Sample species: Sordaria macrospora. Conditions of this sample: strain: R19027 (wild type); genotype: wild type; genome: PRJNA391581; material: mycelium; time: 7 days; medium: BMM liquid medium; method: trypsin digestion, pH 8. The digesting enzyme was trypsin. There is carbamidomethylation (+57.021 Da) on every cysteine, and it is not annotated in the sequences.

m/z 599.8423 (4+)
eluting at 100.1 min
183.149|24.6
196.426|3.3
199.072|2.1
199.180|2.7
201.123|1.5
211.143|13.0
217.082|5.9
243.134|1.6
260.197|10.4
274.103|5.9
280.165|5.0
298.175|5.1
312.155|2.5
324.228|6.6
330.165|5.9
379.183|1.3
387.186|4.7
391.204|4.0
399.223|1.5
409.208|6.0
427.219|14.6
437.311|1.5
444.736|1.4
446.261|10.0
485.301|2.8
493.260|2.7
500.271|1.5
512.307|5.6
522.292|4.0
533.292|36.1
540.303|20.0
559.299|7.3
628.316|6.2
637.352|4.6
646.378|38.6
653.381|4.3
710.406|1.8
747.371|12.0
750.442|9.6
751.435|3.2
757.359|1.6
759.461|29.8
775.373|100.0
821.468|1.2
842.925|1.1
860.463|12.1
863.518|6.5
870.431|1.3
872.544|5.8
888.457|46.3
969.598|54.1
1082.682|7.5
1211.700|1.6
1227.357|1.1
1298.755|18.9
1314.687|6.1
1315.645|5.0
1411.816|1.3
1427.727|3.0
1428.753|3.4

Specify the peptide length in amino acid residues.
It contains 22 residues.

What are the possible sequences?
{"SRFPASELPLSELPLLISGELK": 0.99}

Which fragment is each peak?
{"183.149": "int(LP-CO)", "199.072": "int(SE-H2O)", "201.123": "int(LS)", "211.143": "int(LP)", "217.082": "int(SE)", "243.134": "int(EL)", "260.197": "y2", "274.103": "int(SGE)", "280.165": "int(PLS-H2O)", "298.175": "int(PLS)", "312.155": "int(SEL-H2O)", "324.228": "int(LPL)", "330.165": "int(SEL)", "379.183": "b7-H2O 2+", "387.186": "int(ISGE)", "391.204": "b3", "427.219": "int(SELP)", "437.311": "int(LPLL)", "444.736": "b8 2+", "446.261": "y4", "485.301": "y9 2+", "493.260": "b9 2+", "533.292": "y5", "540.303": "int(PLSEL)", "559.299": "b5", "628.316": "b6-H2O", "637.352": "int(PLSELP)", "646.378": "y6", "757.359": "b7-H2O", "759.461": "y7", "775.373": "b7", "860.463": "a8", "872.544": "y8", "888.457": "b8", "969.598": "y9", "1082.682": "y10", "1298.755": "y12"}

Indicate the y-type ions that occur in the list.
y2, y4, y5, y6, y7, y8, y9, y10 and y12.

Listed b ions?
b3, b5, b7, b8 and b9.

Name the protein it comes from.
DUF2433 domain-containing protein (SMACR_00681, A0A8S8ZWR2), residues 122 to 143.